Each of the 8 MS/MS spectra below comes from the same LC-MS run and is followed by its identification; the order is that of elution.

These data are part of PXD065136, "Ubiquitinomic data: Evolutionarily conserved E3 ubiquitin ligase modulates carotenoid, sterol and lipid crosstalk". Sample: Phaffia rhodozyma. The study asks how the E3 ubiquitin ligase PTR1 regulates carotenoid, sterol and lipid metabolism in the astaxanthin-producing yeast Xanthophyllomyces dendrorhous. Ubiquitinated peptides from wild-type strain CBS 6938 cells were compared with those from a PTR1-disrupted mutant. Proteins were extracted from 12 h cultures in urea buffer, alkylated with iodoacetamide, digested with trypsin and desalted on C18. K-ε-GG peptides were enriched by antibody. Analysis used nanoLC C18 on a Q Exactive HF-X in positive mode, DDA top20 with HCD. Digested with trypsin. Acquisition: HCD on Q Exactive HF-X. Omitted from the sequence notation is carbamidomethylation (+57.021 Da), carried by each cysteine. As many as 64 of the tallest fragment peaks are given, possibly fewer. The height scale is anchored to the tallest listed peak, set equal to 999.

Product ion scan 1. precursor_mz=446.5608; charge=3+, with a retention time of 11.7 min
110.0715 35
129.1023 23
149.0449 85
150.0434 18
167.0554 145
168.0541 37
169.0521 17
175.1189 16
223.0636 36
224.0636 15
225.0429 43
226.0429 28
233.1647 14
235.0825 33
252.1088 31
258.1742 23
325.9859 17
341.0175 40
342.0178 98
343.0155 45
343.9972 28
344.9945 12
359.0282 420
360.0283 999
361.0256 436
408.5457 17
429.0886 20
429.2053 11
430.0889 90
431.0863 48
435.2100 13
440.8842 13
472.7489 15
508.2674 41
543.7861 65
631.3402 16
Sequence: NHAAAGGEDALRR [high]
Peaks accounted for:
110.0715 35 immonium H
129.1023 23 n/a
149.0449 85 n/a
150.0434 18 n/a
167.0554 145 n/a
168.0541 37 n/a
169.0521 17 n/a
175.1189 16 y1
223.0636 36 n/a
224.0636 15 n/a
225.0429 43 n/a
226.0429 28 n/a
233.1647 14 n/a
235.0825 33 b2-NH3
252.1088 31 b2
258.1742 23 y4^2
325.9859 17 n/a
341.0175 40 n/a
342.0178 98 n/a
343.0155 45 n/a
343.9972 28 n/a
344.9945 12 n/a
359.0282 420 n/a
360.0283 999 n/a
361.0256 436 n/a
408.5457 17 y12^3
429.0886 20 n/a
429.2053 11 n/a
430.0889 90 n/a
431.0863 48 n/a
435.2100 13 n/a
440.8842 13 precursor-NH3^3
472.7489 15 y9^2
508.2674 41 y10^2
543.7861 65 y11^2
631.3402 16 n/a

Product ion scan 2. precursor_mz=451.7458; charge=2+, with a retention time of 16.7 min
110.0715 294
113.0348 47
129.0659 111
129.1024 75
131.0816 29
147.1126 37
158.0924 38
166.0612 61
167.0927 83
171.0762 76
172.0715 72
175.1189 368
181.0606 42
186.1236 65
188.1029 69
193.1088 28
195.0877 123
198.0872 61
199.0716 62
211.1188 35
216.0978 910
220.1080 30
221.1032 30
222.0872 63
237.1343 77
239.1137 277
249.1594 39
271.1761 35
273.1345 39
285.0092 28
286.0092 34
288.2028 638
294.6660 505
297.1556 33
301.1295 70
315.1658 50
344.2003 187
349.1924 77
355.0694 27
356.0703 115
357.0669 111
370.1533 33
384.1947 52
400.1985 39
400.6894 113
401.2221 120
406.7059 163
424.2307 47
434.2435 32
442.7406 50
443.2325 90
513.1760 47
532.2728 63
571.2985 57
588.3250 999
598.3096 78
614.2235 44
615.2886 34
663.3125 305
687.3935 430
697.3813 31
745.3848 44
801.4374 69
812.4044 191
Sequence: TNVHYIR [high]
Peaks accounted for:
110.0715 294 immonium H
113.0348 47 n/a
129.0659 111 n/a
129.1024 75 n/a
131.0816 29 n/a
147.1126 37 n/a
158.0924 38 y1-NH3
166.0612 61 n/a
167.0927 83 n/a
171.0762 76 n/a
172.0715 72 n/a
175.1189 368 y1
181.0606 42 n/a
186.1236 65 n/a
188.1029 69 a2
193.1088 28 n/a
195.0877 123 n/a
198.0872 61 b2-H2O
199.0716 62 b2-NH3
211.1188 35 n/a
216.0978 910 b2
220.1080 30 n/a
221.1032 30 n/a
222.0872 63 n/a
237.1343 77 int VH
239.1137 277 n/a
249.1594 39 n/a
271.1761 35 y2-NH3
273.1345 39 int HY-CO
285.0092 28 n/a
286.0092 34 n/a
288.2028 638 y2
294.6660 505 y4^2
297.1556 33 b3-H2O
301.1295 70 int HY
315.1658 50 b3
344.2003 187 y5^2
349.1924 77 n/a
355.0694 27 n/a
356.0703 115 n/a
357.0669 111 n/a
370.1533 33 n/a
384.1947 52 n/a
400.1985 39 int VHY
400.6894 113 n/a
401.2221 120 y6^2
406.7059 163 n/a
424.2307 47 n/a
434.2435 32 y3-NH3
442.7406 50 precursor-H2O^2
443.2325 90 precursor-NH3^2
513.1760 47 n/a
532.2728 63 n/a
571.2985 57 y4-NH3
588.3250 999 y4
598.3096 78 n/a
614.2235 44 n/a
615.2886 34 b5
663.3125 305 n/a
687.3935 430 y5
697.3813 31 n/a
745.3848 44 n/a
801.4374 69 y6
812.4044 191 n/a

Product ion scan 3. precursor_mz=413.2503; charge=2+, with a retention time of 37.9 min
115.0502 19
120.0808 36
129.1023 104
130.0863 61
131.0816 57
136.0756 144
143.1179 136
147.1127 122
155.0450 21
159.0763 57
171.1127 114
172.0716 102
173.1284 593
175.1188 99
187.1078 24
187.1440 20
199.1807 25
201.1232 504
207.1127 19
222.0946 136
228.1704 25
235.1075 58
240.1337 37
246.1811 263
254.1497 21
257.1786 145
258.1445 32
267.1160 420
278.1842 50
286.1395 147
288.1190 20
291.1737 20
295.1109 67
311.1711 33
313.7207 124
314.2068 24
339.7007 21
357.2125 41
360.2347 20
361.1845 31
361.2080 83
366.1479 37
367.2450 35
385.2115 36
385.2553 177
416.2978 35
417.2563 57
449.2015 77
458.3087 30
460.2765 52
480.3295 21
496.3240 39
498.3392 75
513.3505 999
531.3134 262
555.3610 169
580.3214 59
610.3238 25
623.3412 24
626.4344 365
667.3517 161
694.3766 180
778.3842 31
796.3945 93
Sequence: GNVPALVR [high]
Peaks accounted for:
115.0502 19 n/a
120.0808 36 n/a
129.1023 104 n/a
130.0863 61 n/a
131.0816 57 n/a
136.0756 144 n/a
143.1179 136 n/a
147.1127 122 n/a
155.0450 21 b2-NH3
159.0763 57 n/a
171.1127 114 n/a
172.0716 102 b2
173.1284 593 n/a
175.1188 99 y1
187.1078 24 n/a
187.1440 20 n/a
199.1807 25 n/a
201.1232 504 n/a
207.1127 19 n/a
222.0946 136 n/a
228.1704 25 n/a
235.1075 58 n/a
240.1337 37 n/a
246.1811 263 n/a
254.1497 21 n/a
257.1786 145 n/a
258.1445 32 n/a
267.1160 420 n/a
278.1842 50 y5^2
286.1395 147 n/a
288.1190 20 n/a
291.1737 20 n/a
295.1109 67 n/a
311.1711 33 n/a
313.7207 124 n/a
314.2068 24 n/a
339.7007 21 n/a
357.2125 41 n/a
360.2347 20 n/a
361.1845 31 n/a
361.2080 83 n/a
366.1479 37 n/a
367.2450 35 n/a
385.2115 36 n/a
385.2553 177 n/a
416.2978 35 n/a
417.2563 57 n/a
449.2015 77 n/a
458.3087 30 y4
460.2765 52 n/a
480.3295 21 n/a
496.3240 39 n/a
498.3392 75 n/a
513.3505 999 n/a
531.3134 262 n/a
555.3610 169 y5
580.3214 59 n/a
610.3238 25 n/a
623.3412 24 n/a
626.4344 365 n/a
667.3517 161 n/a
694.3766 180 n/a
778.3842 31 n/a
796.3945 93 n/a
Likely also present: MYAVDVK, charge 2, m/z 413.21; its peaks: y1 147.1127, y2 246.1811, b2 295.1109, y3 361.2080, b3 366.1479, y4 460.2765, y5 531.3134, y6 694.3766

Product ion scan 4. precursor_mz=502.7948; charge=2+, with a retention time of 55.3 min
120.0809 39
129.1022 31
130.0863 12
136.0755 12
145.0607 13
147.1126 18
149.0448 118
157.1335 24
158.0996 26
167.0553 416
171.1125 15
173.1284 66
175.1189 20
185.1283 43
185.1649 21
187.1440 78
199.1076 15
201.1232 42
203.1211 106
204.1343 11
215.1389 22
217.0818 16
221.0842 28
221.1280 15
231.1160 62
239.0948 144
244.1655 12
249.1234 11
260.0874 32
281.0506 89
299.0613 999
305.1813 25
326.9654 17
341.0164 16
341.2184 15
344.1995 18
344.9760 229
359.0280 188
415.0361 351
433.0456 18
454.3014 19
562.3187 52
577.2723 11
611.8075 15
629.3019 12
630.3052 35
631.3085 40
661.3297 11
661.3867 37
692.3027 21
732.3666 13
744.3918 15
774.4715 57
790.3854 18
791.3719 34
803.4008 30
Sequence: MVLVGTVTGK [high]
Peaks accounted for:
120.0809 39 n/a
129.1022 31 y1-H2O
130.0863 12 y1-NH3
136.0755 12 n/a
145.0607 13 n/a
147.1126 18 y1
149.0448 118 n/a
157.1335 24 n/a
158.0996 26 n/a
167.0553 416 n/a
171.1125 15 n/a
173.1284 66 n/a
175.1189 20 n/a
185.1283 43 n/a
185.1649 21 n/a
187.1440 78 n/a
199.1076 15 n/a
201.1232 42 n/a
203.1211 106 a2
204.1343 11 y2
215.1389 22 n/a
217.0818 16 n/a
221.0842 28 n/a
221.1280 15 n/a
231.1160 62 b2
239.0948 144 n/a
244.1655 12 n/a
249.1234 11 n/a
260.0874 32 n/a
281.0506 89 n/a
299.0613 999 n/a
305.1813 25 y3
326.9654 17 n/a
341.0164 16 n/a
341.2184 15 n/a
344.1995 18 b3
344.9760 229 n/a
359.0280 188 n/a
415.0361 351 n/a
433.0456 18 n/a
454.3014 19 n/a
562.3187 52 y6
577.2723 11 n/a
611.8075 15 n/a
629.3019 12 n/a
630.3052 35 n/a
631.3085 40 n/a
661.3297 11 n/a
661.3867 37 y7
692.3027 21 n/a
732.3666 13 n/a
744.3918 15 n/a
774.4715 57 y8
790.3854 18 n/a
791.3719 34 n/a
803.4008 30 n/a

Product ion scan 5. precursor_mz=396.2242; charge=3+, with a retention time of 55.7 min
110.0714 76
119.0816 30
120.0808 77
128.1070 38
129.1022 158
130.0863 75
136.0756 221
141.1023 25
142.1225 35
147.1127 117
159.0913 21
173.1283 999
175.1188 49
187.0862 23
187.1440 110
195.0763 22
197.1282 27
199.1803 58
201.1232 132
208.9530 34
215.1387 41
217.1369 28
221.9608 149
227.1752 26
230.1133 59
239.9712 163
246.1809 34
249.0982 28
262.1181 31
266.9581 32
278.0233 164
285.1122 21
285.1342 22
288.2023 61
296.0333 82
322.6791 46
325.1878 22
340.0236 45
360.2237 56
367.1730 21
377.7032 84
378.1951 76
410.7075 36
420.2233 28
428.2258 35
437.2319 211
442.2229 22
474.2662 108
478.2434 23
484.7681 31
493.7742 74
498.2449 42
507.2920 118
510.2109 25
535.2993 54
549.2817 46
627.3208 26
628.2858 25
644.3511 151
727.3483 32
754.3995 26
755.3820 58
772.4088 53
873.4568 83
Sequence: SLITQHFNVK [very high]
Peaks accounted for:
110.0714 76 immonium H
119.0816 30 n/a
120.0808 77 immonium F
128.1070 38 n/a
129.1022 158 y1-H2O
130.0863 75 y1-NH3
136.0756 221 n/a
141.1023 25 n/a
142.1225 35 n/a
147.1127 117 y1
159.0913 21 n/a
173.1283 999 a2
175.1188 49 n/a
187.0862 23 n/a
187.1440 110 int IT-CO
195.0763 22 n/a
197.1282 27 int IT-H2O
199.1803 58 int LI-CO
201.1232 132 b2
208.9530 34 n/a
215.1387 41 int IT
217.1369 28 n/a
221.9608 149 n/a
227.1752 26 int LI
230.1133 59 int TQ
239.9712 163 n/a
246.1809 34 y2
249.0982 28 n/a
262.1181 31 int FN
266.9581 32 n/a
278.0233 164 n/a
285.1122 21 n/a
285.1342 22 int HF
288.2023 61 n/a
296.0333 82 n/a
322.6791 46 y5^2
325.1878 22 n/a
340.0236 45 n/a
360.2237 56 y3
367.1730 21 int TQH
377.7032 84 n/a
378.1951 76 y6-NH3^2
410.7075 36 n/a
420.2233 28 n/a
428.2258 35 y7-H2O^2
437.2319 211 y7^2
442.2229 22 n/a
474.2662 108 n/a
478.2434 23 n/a
484.7681 31 y8-H2O^2
493.7742 74 y8^2
498.2449 42 int HFNV
507.2920 118 y4
510.2109 25 n/a
535.2993 54 n/a
549.2817 46 n/a
627.3208 26 y5-NH3
628.2858 25 n/a
644.3511 151 y5
727.3483 32 n/a
754.3995 26 n/a
755.3820 58 y6-NH3
772.4088 53 y6
873.4568 83 y7

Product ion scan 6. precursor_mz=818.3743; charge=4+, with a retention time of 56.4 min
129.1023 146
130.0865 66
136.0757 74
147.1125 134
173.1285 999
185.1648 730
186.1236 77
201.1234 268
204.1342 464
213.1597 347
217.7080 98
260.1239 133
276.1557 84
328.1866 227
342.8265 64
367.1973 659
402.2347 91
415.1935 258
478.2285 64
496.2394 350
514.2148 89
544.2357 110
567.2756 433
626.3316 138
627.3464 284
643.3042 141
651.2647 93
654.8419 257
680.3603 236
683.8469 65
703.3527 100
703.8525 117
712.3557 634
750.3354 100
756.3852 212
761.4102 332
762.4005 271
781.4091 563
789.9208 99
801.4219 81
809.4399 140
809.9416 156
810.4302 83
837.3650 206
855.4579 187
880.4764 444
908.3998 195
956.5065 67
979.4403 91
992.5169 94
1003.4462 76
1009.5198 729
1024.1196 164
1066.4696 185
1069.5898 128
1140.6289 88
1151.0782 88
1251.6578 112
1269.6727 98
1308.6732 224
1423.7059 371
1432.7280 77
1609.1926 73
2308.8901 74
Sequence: TVPTDAELSASKEDKDEETSASAASVEMDEK [high]
Peaks accounted for:
129.1023 146 y1-H2O
130.0865 66 y1-NH3
136.0757 74 n/a
147.1125 134 y1
173.1285 999 a2
185.1648 730 n/a
186.1236 77 n/a
201.1234 268 b2
204.1342 464 n/a
213.1597 347 n/a
217.7080 98 n/a
260.1239 133 int TSA
276.1557 84 y2
328.1866 227 n/a
342.8265 64 n/a
367.1973 659 n/a
402.2347 91 n/a
415.1935 258 n/a
478.2285 64 n/a
496.2394 350 b5-H2O
514.2148 89 int PTDAE
544.2357 110 n/a
567.2756 433 b6-H2O
626.3316 138 n/a
627.3464 284 n/a
643.3042 141 n/a
651.2647 93 y5
654.8419 257 n/a
680.3603 236 n/a
683.8469 65 n/a
703.3527 100 n/a
703.8525 117 n/a
712.3557 634 n/a
750.3354 100 y6
756.3852 212 n/a
761.4102 332 n/a
762.4005 271 n/a
781.4091 563 n/a
789.9208 99 n/a
801.4219 81 n/a
809.4399 140 n/a
809.9416 156 n/a
810.4302 83 n/a
837.3650 206 y7
855.4579 187 n/a
880.4764 444 n/a
908.3998 195 y8
956.5065 67 n/a
979.4403 91 y9
992.5169 94 n/a
1003.4462 76 n/a
1009.5198 729 n/a
1024.1196 164 y29^3
1066.4696 185 y10
1069.5898 128 n/a
1140.6289 88 n/a
1151.0782 88 n/a
1251.6578 112 n/a
1269.6727 98 n/a
1308.6732 224 n/a
1423.7059 371 n/a
1432.7280 77 n/a
1609.1926 73 n/a
2308.8901 74 n/a

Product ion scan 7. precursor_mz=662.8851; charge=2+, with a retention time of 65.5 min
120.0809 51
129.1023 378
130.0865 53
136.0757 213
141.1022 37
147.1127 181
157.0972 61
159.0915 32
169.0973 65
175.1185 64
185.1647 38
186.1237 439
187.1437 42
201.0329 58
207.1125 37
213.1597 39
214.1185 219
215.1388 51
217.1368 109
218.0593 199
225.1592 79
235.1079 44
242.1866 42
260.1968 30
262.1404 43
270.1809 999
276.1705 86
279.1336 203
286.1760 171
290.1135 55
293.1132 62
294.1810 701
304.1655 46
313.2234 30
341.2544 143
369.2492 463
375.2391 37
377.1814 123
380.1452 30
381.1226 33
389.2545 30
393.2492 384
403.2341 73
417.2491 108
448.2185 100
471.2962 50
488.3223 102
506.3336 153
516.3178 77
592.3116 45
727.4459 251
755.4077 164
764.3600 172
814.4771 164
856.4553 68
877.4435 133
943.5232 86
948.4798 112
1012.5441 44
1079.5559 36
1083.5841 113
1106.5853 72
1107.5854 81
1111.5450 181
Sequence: KIAGVTPPIWDK [high]
Peaks accounted for:
120.0809 51 n/a
129.1023 378 y1-H2O
130.0865 53 y1-NH3
136.0757 213 n/a
141.1022 37 n/a
147.1127 181 y1
157.0972 61 n/a
159.0915 32 immonium W
169.0973 65 n/a
175.1185 64 n/a
185.1647 38 n/a
186.1237 439 n/a
187.1437 42 n/a
201.0329 58 n/a
207.1125 37 n/a
213.1597 39 n/a
214.1185 219 n/a
215.1388 51 n/a
217.1368 109 n/a
218.0593 199 n/a
225.1592 79 b2-NH3
235.1079 44 n/a
242.1866 42 b2
260.1968 30 n/a
262.1404 43 y2
270.1809 999 n/a
276.1705 86 n/a
279.1336 203 n/a
286.1760 171 n/a
290.1135 55 n/a
293.1132 62 n/a
294.1810 701 n/a
304.1655 46 n/a
313.2234 30 b3
341.2544 143 n/a
369.2492 463 n/a
375.2391 37 n/a
377.1814 123 n/a
380.1452 30 n/a
381.1226 33 n/a
389.2545 30 n/a
393.2492 384 n/a
403.2341 73 n/a
417.2491 108 n/a
448.2185 100 y3
471.2962 50 n/a
488.3223 102 n/a
506.3336 153 n/a
516.3178 77 n/a
592.3116 45 n/a
727.4459 251 n/a
755.4077 164 y6
764.3600 172 n/a
814.4771 164 n/a
856.4553 68 y7
877.4435 133 n/a
943.5232 86 n/a
948.4798 112 n/a
1012.5441 44 y9
1079.5559 36 n/a
1083.5841 113 y10
1106.5853 72 n/a
1107.5854 81 n/a
1111.5450 181 n/a
Likely also present: GCYESPAASILR, charge 2, m/z 662.32; its peaks: y1 175.1185, b2 218.0593, b3 381.1226, y4 488.3223, y7 727.4459, y8 814.4771, y9 943.5232, y10 1106.5853

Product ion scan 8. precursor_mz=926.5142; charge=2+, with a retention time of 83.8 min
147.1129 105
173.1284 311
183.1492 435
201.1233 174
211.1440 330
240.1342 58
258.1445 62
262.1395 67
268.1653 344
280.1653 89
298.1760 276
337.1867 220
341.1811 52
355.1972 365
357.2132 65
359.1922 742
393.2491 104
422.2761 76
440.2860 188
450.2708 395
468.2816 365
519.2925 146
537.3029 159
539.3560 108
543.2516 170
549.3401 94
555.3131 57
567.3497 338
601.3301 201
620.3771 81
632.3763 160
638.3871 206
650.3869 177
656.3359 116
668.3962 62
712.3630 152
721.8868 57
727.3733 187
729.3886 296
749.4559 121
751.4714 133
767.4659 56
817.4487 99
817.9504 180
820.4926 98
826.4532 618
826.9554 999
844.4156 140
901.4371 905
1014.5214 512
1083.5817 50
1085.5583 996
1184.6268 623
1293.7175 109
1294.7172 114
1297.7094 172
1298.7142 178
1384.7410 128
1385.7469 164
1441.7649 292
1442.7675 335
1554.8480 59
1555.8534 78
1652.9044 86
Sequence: SLPLGSLVALGDQK[GG]PDK [very high]
Peaks accounted for:
147.1129 105 y1
173.1284 311 a2
183.1492 435 int LP-CO
201.1233 174 b2
211.1440 330 int LP
240.1342 58 int LGS-H2O
258.1445 62 int LGS
262.1395 67 y2
268.1653 344 int PLG
280.1653 89 b3-H2O
298.1760 276 b3
337.1867 220 n/a
341.1811 52 y3-H2O
355.1972 365 int PLGS
357.2132 65 int GSLV
359.1922 742 y3
393.2491 104 b4-H2O
422.2761 76 n/a
440.2860 188 a5
450.2708 395 b5-H2O
468.2816 365 b5
519.2925 146 n/a
537.3029 159 b6-H2O
539.3560 108 n/a
543.2516 170 int GDQK[GG]
549.3401 94 n/a
555.3131 57 b6
567.3497 338 int PLGSLV
601.3301 201 y4
620.3771 81 n/a
632.3763 160 n/a
638.3871 206 n/a
650.3869 177 b7-H2O
656.3359 116 n/a
668.3962 62 b7
712.3630 152 y5-NH3
721.8868 57 n/a
727.3733 187 n/a
729.3886 296 y5
749.4559 121 b8-H2O
751.4714 133 n/a
767.4659 56 b8
817.4487 99 y15-H2O^2
817.9504 180 y15-H2O^2 M+1
820.4926 98 b9-H2O
826.4532 618 y15^2
826.9554 999 y15^2 M+1
844.4156 140 y6
901.4371 905 y7
1014.5214 512 y8
1083.5817 50 n/a
1085.5583 996 y9
1184.6268 623 y10
1293.7175 109 n/a
1294.7172 114 n/a
1297.7094 172 y11
1298.7142 178 y11 M+1
1384.7410 128 y12
1385.7469 164 y12 M+1
1441.7649 292 y13
1442.7675 335 y13 M+1
1554.8480 59 y14
1555.8534 78 y14 M+1
1652.9044 86 n/a